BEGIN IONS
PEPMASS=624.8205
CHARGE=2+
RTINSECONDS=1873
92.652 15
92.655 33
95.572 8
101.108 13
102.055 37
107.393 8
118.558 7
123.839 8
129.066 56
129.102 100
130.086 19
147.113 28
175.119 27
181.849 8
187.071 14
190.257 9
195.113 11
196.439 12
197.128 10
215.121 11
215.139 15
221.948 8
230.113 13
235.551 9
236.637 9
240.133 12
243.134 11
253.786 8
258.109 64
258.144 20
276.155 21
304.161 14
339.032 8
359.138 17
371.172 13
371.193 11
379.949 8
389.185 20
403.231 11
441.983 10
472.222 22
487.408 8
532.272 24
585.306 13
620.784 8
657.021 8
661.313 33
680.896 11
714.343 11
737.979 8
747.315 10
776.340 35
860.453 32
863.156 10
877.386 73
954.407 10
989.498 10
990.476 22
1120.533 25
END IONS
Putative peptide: KMEPTC[Carbamidomethyl]IIEK 0.99
Modified residues: carbamidomethylation on C6; Molecular formula: C53H93N13O17S2; Calculated monoisotopic mass: 1247.6254 Da; Precursor mass error: +0.9 ppm; Bond coverage: 6 of 9; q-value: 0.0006; Source protein: Protein FAM111A-like (LOC115589220, A0A671UJ99); Location: 439-448; Organism: Sparus aurata; Measured neutral mass: 1247.626 Da; Order taken from the database: P4-C6
Annotated peaks:
101.108 a1
102.055 E immonium
129.102 y1-H2O
130.086 y1-NH3
147.113 y1
258.144 y2-H2O
276.155 y2
371.172 b3-H2O
389.185 b3
747.315 b6
860.453 y7
989.498 y8
1120.533 y9
Probable co-eluting peptide: AGELTDEEVER (2+), giving b2 129.066, y1 175.119, b3 258.109, y2 304.161, b4 371.193, y3 403.231, y4 532.272, y5 661.313, y6 776.340, y7 877.386, y8 990.476

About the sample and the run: Sampled organism(s): Sparus aurata. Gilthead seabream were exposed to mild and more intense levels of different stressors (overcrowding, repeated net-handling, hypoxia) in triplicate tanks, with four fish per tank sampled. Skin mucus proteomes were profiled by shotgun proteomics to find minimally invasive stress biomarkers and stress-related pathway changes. The sample: material: skin mucus; treatment: hypoxia. enzyme=trypsin. MS used: Q Exactive.